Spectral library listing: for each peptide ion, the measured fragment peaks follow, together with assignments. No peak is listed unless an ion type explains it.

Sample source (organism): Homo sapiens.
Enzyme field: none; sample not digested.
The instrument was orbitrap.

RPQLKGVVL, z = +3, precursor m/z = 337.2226
ion at 70.06, 7 (imm P);
ion at 72.08, 64 (imm V);
ion at 84.08, 18 (imm K-NH3);
ion at 86.10, 100 (imm L/I);
ion at 129.10, 30 (int GV-CO);
ion at 132.10, 52 (y1);
ion at 157.10, 5 (int GV);
ion at 254.16, 7 (b2);
ion at 340.71, 6 (b6²⁺);
ion at 467.31, 9 (a4);
ion at 495.30, 10 (b4);
ion at 623.40, 31 (b5);
ion at 662.41, 16 (b6-H2O);
ion at 680.42, 7 (b6);
ion at 751.49, 68 (a7);
ion at 779.48, 35 (b7)
How sure: 99%

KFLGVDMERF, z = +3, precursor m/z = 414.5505
ion at 86.10, 34 (imm L/I);
ion at 88.04, 24 (imm D);
ion at 104.05, 31 (imm M);
ion at 120.08, 23 (imm F);
ion at 166.09, 9 (y1);
ion at 286.15, 8 (int ER);
ion at 305.16, 10 (y2-NH3);
ion at 318.18, 8 (int FLG);
ion at 322.19, 25 (y2);
ion at 371.24, 11 (b3-H2O);
ion at 389.25, 16 (b3);
ion at 418.28, 11 (a4);
ion at 428.26, 12 (b4-H2O);
ion at 433.22, 12 (y3-H2O);
ion at 446.28, 72 (b4);
ion at 451.23, 100 (y3);
ion at 517.35, 9 (a5);
ion at 545.35, 22 (b5);
ion at 582.27, 76 (y4);
ion at 660.37, 22 (b6);
ion at 679.28, 19 (y5-H2O);
ion at 697.30, 73 (y5);
ion at 1241.63, 46 (parent)
How sure: 99%

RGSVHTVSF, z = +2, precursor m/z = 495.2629
ion at 72.08, 36 (imm V);
ion at 110.07, 14 (imm H);
ion at 120.08, 5 (imm F);
ion at 166.09, 8 (y1);
ion at 187.11, 5 (int SV);
ion at 253.12, 16 (y2);
ion at 400.23, 14 (b4);
ion at 537.29, 76 (b5);
ion at 610.35, 12 (a6);
ion at 620.33, 100 (b6-H2O);
ion at 638.34, 92 (b6);
ion at 709.41, 18 (a7);
ion at 719.39, 17 (b7-H2O);
ion at 737.40, 12 (b7);
ion at 806.43, 20 (b8-H2O);
ion at 824.44, 18 (b8)
How sure: 99%

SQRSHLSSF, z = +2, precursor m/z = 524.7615
ion at 84.04, 8 (imm Q-NH3);
ion at 86.10, 62 (imm L/I);
ion at 110.07, 24 (imm H);
ion at 120.08, 15 (imm F);
ion at 166.09, 21 (y1);
ion at 175.07, 12 (int SS);
ion at 201.12, 13 (int LS);
ion at 253.12, 17 (y2);
ion at 568.29, 35 (a5);
ion at 596.29, 100 (b5);
ion at 681.38, 45 (a6);
ion at 709.37, 72 (b6);
ion at 778.39, 40 (b7-H2O);
ion at 796.41, 63 (b7);
ion at 883.43, 19 (b8);
ion at 1048.52, 70 (parent)
How sure: 99%